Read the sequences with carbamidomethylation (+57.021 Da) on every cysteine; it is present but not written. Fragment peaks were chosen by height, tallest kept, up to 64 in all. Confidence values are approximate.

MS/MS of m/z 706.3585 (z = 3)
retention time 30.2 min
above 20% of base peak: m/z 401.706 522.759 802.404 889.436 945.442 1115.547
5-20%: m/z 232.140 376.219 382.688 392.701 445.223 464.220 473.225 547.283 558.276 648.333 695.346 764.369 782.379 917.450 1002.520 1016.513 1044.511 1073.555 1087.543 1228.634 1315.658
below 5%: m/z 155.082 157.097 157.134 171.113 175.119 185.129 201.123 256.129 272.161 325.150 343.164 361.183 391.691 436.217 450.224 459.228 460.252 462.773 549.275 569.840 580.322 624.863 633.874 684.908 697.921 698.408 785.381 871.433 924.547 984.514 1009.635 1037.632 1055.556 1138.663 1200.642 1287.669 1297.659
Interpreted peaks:
- y1 +R, 175.119
- y2 +G, 232.140
- y3 +E, 361.183
- y4 +V, 460.252
- y5 +S, 547.283
- y6 +T, 648.333
- y8 +PG, 802.404
- y8 2+, 401.706
- y9 +S, 889.436
- y9 2+, 445.223
- y10 +L, 1002.520
- y11 +A, 1073.555
- b6, 580.322
- b7 +D, 695.346
- b8 +S, 782.379
- b8 2+, 391.691
- b9 +Y, 945.442
- b9 2+, 473.225
- b10 +V, 1044.511
- b10 2+, 522.759
- b11 +A, 1115.547
- b11 2+, 558.276
- b12 +L, 1228.634
- b13 +S, 1315.658
- y8-NH3, 785.381
- y8-H2O 2+, 392.701
- y9-H2O, 871.433
- y9-H2O 2+, 436.217
- y10-H2O, 984.514
- y11-H2O, 1055.556
- b8-H2O, 764.369
- b8-H2O 2+, 382.688
- b9-H2O 2+, 464.220
- b11-H2O 2+, 549.275
- b13-H2O, 1297.659
- a9, 917.450
- a10, 1016.513
- a12, 1200.642
- a13, 1287.669
- GP internal, 155.082
- AL-CO internal, 157.134
- VA internal, 171.113
- AL internal, 185.129
- LS internal, 201.123
- PGT internal, 256.129
- ALS internal, 272.161
- SPGT internal, 343.164
Peptide call: RGPPTADSYVALSPGTSVEGR (confidence 0.99)
Mods: none
Chemical formula: C90H145N27O32
Theoretical neutral mass: 2116.0549 Da
Cleavages seen: 14 of 20
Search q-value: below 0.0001
Protein match: Extracellular protease domain protein (MXAN_6539, Q1CY62)
Species: Myxococcus xanthus
Observed mass: 2116.054 Da
Residues the ladder does not order: R1-A6, P14-G15

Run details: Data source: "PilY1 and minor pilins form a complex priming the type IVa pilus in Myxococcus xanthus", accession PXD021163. The sample was prepared from Myxococcus xanthus DK 1622. Sample conditions: strain: DK1622 derivative. Proteins were digested with trypsin. Instrument | Q Exactive.